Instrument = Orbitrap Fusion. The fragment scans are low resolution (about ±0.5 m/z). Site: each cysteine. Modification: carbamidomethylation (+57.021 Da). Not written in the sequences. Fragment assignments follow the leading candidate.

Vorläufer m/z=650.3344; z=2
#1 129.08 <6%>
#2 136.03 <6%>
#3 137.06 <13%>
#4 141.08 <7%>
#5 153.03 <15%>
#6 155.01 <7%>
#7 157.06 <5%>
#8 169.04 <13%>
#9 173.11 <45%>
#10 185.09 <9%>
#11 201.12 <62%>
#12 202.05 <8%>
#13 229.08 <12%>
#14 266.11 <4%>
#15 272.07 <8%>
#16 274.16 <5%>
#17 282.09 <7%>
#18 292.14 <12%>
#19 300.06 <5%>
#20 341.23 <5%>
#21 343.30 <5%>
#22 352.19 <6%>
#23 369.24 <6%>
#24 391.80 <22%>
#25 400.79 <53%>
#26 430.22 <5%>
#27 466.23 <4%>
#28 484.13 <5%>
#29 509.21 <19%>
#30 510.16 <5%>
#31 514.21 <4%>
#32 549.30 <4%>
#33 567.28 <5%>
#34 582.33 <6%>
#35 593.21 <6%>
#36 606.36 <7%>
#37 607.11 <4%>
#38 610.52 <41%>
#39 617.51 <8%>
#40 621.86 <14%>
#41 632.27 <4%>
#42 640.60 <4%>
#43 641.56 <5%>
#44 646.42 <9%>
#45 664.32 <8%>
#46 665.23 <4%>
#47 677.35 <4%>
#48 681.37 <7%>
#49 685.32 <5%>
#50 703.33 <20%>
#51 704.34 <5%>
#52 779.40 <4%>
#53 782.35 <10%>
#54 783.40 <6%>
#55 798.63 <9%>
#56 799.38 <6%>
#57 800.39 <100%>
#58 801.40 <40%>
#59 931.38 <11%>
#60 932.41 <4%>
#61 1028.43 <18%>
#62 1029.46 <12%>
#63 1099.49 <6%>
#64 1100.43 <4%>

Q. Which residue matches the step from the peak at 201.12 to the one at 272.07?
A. A gap of 70.95 fits alanine (A), residue mass 71.04.

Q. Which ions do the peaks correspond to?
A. 155.01 y(1), 292.14 y(2), 606.36 y(5), 703.33 y(6), 800.39 y(7), 400.79 y(7)(2+), 931.38 y(8), 466.23 y(8)(2+), 1028.43 y(9), 1099.49 y(10), 201.12 b(2), 272.07 b(3), 369.24 b(4), 137.06 y(1)-H2O, 274.16 y(2)-H2O, 685.32 y(6)-H2O, 782.35 y(7)-H2O, 391.80 y(7)-H2O(2+), 173.11 a(2), 341.23 a(4), 704.34 y(6) 13C, 801.40 y(7) 13C, 932.41 y(8) 13C, 1029.46 y(9) 13C, 1100.43 y(10) 13C

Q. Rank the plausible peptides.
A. TVAPMPPAQDHK(+8.01)
Conf.: 0.99

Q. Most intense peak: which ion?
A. mz=800.39; ion=y(7); description=the last 7 residues (PPAQDHK), charge 1+

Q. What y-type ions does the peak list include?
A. y1, y2, y5, y6, y7, y8, y9 and y10.

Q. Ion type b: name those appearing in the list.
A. b2, b3 and b4.

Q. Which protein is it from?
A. Trifunctional purine biosynthetic protein adenosine-3 (GART, P22102), residues 208 to 219.